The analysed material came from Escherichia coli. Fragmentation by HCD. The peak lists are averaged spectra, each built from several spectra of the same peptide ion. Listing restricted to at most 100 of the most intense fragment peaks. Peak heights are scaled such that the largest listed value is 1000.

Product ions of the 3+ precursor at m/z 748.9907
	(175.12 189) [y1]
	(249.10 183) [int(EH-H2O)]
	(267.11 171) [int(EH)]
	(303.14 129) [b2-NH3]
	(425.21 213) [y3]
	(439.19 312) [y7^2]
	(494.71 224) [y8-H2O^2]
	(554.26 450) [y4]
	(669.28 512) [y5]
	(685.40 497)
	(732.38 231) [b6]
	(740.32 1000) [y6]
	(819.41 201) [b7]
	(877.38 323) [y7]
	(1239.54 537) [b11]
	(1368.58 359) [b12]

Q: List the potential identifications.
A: YRNQGLSMSSDEHADEYSR (confidence 99%)